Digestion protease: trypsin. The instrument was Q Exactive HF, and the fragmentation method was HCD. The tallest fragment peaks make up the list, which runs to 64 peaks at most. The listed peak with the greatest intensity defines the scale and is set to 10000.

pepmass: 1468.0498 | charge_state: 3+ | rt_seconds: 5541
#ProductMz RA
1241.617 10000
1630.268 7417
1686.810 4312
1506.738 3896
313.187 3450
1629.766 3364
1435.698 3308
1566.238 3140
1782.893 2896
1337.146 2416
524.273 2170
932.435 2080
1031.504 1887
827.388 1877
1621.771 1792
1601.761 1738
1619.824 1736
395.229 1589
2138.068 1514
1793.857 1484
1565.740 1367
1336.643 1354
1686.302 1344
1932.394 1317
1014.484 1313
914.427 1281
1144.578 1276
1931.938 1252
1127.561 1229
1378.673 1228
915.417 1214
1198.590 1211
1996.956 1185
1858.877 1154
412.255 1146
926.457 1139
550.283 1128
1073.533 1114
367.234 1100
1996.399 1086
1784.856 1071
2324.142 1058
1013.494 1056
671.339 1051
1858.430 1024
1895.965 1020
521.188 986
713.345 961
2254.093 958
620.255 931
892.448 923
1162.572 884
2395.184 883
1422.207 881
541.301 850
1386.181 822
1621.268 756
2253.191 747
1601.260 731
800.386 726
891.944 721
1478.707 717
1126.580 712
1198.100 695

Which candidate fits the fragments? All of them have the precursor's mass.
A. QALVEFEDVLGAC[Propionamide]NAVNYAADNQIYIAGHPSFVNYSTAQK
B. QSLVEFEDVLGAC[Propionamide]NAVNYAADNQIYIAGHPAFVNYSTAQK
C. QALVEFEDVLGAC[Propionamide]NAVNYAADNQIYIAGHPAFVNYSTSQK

Choice C, QALVEFEDVLGAC[Propionamide]NAVNYAADNQIYIAGHPAFVNYSTSQK.

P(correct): 99%
Peak identities: b3 at 313.187, b4-NH3 at 395.229, b4 at 412.255, internal EFED at 521.188, b5-NH3 at 524.273, b5 at 541.301, y5 at 550.283, b6-NH3 at 671.339, y6 at 713.345, b7-NH3 at 800.386, y7 at 827.388, y16²⁺ at 891.944, y16²⁺ 13C at 892.448, b8-H2O at 914.427, b8-NH3 at 915.417, y8 at 926.457, b8 at 932.435, b9-H2O at 1013.494, b9-NH3 at 1014.484, b9 at 1031.504, y9 at 1073.533, b10-H2O at 1126.580, b10-NH3 at 1127.561, b10 at 1144.578, y21²⁺ at 1162.572, y22²⁺ at 1198.100, y11 at 1241.617, y24²⁺ at 1336.643, y24²⁺ 13C at 1337.146, y12 at 1378.673, y25²⁺ at 1386.181, y13 at 1435.698, y27²⁺ at 1478.707, y14 at 1506.738, y28²⁺ at 1565.740, y28²⁺ 13C at 1566.238, y29²⁺ at 1601.260, y29²⁺ 13C at 1601.761, y15 at 1619.824, b30-NH3²⁺ at 1621.268, b30-NH3²⁺ 13C at 1621.771, b30²⁺ at 1629.766, b30²⁺ 13C at 1630.268, y31²⁺ at 1686.302, y31²⁺ 13C at 1686.810, y16 at 1782.893, y33-NH3²⁺ at 1784.856, y17 at 1895.965, y19 at 2138.068, y21 at 2324.142, y22 at 2395.184